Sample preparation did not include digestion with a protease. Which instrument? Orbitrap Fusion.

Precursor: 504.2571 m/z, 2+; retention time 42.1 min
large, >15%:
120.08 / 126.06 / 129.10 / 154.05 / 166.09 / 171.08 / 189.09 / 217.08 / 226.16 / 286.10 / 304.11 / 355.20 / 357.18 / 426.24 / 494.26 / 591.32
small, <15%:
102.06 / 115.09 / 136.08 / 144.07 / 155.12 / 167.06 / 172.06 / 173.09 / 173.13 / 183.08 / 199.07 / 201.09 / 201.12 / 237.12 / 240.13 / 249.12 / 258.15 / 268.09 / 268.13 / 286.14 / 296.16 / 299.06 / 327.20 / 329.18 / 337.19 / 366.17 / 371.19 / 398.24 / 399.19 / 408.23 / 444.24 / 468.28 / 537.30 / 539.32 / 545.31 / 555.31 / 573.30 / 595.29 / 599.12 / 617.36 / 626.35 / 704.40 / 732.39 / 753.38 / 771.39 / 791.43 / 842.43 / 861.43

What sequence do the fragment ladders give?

Precursor neutral mass is 1006.500 Da (m/z 504.2571, charge state 2+).

The y ladder begins at 19.018 (water plus a proton) and is read from the C-terminus:
y1 166.09: +147.07 = F
y2 237.12: +71.03 = A
y3 366.17: +129.05 = E
y4 494.26: +128.09 = K
y5 591.32: +97.06 = P
y6 704.40: +113.08 = L/I
y7 791.43: +87.03 = S
Interval from the last y ion to the full peptide (MH+): 216.08 = perhaps C + L/I, or D + T, or E + S (order unknown)

b ladder, read from the N-terminal end, beginning with a proton (1.007):
b2 217.08: +216.07 = perhaps D + T, or E + S (order unknown)
b3 304.11: +87.03 = S
b ion 771.39: +467.28 = an unassigned stretch
b ion 842.43: +71.04 = A
MH+ - H2O - last b ion: 147.07 = F

Combined: <gap 216.07>SLPKEAF. These steps give only the mass of each gap. Read L as L or I.

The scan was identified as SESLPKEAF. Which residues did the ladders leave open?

SE weighs 216.075, for the gap of 216.07.
Peptide mass: 1006.497 Da (calculated).

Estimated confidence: 99%
Identified fragments: [(591.32, "y5"), (189.09, "a2"), (226.16, "internal PK"), (217.08, "b2"), (426.24, "internal PKEA"), (355.20, "internal PKE"), (286.10, "b3-H2O"), (120.08, "imm F"), (304.11, "b3"), (166.09, "y1"), (494.26, "y4"), (791.43, "y7"), (173.13, "internal SL-CO"), (337.19, "internal PKE-H2O"), (573.30, "y5-H2O"), (704.40, "y6"), (102.06, "imm E"), (199.07, "b2-H2O"), (842.43, "b8"), (240.13, "internal KE-H2O"), (753.38, "b7-H2O"), (771.39, "b7"), (201.09, "internal EA"), (296.16, "y5^2+"), (468.28, "internal LPKE"), (237.12, "y2"), (329.18, "internal KEA"), (173.09, "internal EA-CO"), (201.12, "internal SL"), (183.08, "internal EA-H2O"), (366.17, "y3"), (399.19, "b4-H2O"), (258.15, "internal KE")]